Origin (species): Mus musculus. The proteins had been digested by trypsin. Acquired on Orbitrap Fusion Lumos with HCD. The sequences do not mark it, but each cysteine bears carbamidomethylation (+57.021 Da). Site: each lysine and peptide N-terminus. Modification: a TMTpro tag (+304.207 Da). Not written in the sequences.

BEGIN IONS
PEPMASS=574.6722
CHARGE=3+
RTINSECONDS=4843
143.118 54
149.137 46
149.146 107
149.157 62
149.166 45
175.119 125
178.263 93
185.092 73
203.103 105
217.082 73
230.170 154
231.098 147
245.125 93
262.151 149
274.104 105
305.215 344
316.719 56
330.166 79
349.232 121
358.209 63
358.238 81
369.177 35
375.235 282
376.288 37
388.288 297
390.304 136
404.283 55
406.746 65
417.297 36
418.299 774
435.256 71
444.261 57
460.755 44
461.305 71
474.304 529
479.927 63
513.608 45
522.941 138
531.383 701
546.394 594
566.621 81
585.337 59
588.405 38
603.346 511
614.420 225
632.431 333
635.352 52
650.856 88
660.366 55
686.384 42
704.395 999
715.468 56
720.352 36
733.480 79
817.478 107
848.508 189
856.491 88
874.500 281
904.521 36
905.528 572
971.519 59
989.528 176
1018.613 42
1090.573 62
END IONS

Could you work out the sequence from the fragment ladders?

Precursor (3+) at m/z 574.6722: neutral mass 1720.995 Da.

Take water plus a proton (19.018) as the start and read the y series from the C-terminus:
y1 175.119: +156.101 = R
y2 262.151: +87.032 = S
y3 375.235: +113.084 = L/I
y4 474.304: +99.069 = V
y5 603.346: +129.042 = E
y6 704.395: +101.049 = T
y7 817.478: +113.083 = L/I
y8 874.500: +57.022 = G
y9 989.528: +115.028 = D
y10 1090.573: +101.045 = T
Step from the final y ion to the whole peptide (MH+): 631.43 = an open gap

Starting from a proton (1.007), the b series reads from the N-terminus:
b1 418.299: +417.292 = L/I with the terminal +304.21
b2 531.383: +113.084 = L/I
b3 632.431: +101.048 = T
b4 733.480: +101.049 = T
b5 848.508: +115.028 = D
b6 905.528: +57.020 = G
b7 1018.613: +113.085 = L/I

It matches ILTTDGLTEVISR, which is 1720.990 Da by calculation. Note that the steps do not separate L from I.

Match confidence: confident, 99%
Labelled peaks: 175.12 = y(1), 262.15 = y(2), 375.24 = y(3), 474.30 = y(4), 603.35 = y(5), 704.40 = y(6), 817.48 = y(7), 874.50 = y(8), 989.53 = y(9), 1090.57 = y(10), 418.30 = b(1), 531.38 = b(2), 632.43 = b(3), 733.48 = b(4), 848.51 = b(5), 905.53 = b(6), 1018.61 = b(7), 245.13 = y(2)-NH3, 358.21 = y(3)-NH3, 585.34 = y(5)-H2O, 686.38 = y(6)-H2O, 856.49 = y(8)-H2O, 971.52 = y(9)-H2O, 614.42 = b(3)-H2O, 715.47 = b(4)-H2O, 390.30 = a(1), 185.09 = internal-TT-H2O, 203.10 = internal-TT, 217.08 = internal-TD, 231.10 = internal-TE, 274.10 = internal-TDG, 330.17 = internal-TEV, 305.22 = whole tag